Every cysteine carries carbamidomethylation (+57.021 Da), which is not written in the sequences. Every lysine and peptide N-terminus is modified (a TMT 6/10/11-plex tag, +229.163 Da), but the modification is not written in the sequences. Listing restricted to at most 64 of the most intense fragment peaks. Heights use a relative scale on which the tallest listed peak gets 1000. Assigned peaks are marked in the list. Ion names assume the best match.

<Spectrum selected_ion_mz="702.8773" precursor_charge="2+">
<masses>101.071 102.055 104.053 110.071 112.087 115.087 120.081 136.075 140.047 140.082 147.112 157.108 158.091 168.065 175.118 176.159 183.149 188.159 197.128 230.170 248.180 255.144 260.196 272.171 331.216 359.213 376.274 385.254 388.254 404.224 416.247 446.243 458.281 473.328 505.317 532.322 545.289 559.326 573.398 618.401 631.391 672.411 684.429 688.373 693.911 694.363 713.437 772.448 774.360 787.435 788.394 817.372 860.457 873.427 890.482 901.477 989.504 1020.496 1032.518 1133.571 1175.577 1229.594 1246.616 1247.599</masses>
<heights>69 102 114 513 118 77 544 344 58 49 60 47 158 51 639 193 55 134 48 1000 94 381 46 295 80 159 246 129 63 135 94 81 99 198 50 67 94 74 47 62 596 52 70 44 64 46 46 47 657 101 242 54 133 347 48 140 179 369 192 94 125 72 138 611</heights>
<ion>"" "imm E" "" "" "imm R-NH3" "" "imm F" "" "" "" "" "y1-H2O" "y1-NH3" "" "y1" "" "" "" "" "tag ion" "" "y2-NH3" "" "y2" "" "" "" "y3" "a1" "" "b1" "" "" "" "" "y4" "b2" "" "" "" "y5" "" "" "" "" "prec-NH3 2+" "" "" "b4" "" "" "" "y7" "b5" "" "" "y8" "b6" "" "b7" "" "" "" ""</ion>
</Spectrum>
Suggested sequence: WENDVFIPR
Est. probability: 99%
Alternatives: none
Formula: C63[13C]4H98N15[15N]O17; Monoisotopic mass: 1403.7400 Da; Intensity explained: 54%; Bonds covered: 7 of 8; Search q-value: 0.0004; Order not fixed by the main ion series: N3-D4

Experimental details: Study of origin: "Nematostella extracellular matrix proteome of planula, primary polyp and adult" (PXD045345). This sample is of Nematostella vectensis origin. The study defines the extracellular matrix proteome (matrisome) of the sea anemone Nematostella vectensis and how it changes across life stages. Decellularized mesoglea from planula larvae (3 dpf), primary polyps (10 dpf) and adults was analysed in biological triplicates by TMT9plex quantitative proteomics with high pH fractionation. Protease used: trypsin. The instrument was Q Exactive.